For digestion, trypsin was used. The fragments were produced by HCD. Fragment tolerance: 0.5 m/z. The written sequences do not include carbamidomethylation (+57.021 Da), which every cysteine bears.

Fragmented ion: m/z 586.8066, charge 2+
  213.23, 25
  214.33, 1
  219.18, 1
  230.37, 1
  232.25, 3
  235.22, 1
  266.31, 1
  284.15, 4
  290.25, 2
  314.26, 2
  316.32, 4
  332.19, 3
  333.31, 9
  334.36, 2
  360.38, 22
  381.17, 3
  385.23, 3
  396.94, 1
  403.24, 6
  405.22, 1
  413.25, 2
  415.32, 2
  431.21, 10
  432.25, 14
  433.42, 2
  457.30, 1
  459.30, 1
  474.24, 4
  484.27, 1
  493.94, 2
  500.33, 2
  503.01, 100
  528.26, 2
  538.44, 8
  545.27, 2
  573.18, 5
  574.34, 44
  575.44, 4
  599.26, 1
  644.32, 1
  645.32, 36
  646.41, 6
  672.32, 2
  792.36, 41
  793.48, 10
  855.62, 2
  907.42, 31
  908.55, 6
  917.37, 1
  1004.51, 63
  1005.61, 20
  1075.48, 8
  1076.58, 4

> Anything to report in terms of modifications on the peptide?
The answer is no.

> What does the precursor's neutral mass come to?
The expression (m/z − 1.00728) × 2 evaluates to 1171.599 Da.

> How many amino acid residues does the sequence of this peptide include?
Number of residues: 12.

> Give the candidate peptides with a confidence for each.
PAPDFAAAVTGR
How sure: 99%

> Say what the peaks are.
y2 +GR 232.25; y3 +T 333.31; y4 +V 432.25; y6 +AA 574.34; y7 +A 645.32; y8 +F 792.36; y9 +D 907.42; y10 +P 1004.51; y10²⁺ 503.01; y11 +A 1075.48; y11²⁺ 538.44; b4 381.17; b5 +F 528.26; b6 +A 599.26; y4 isotope 433.42; y6 isotope 575.44; y7 isotope 646.41; y8 isotope 793.48; y9 isotope 908.55; y10 isotope 1005.61; y11 isotope 1076.58

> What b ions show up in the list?
b4, b5 and b6.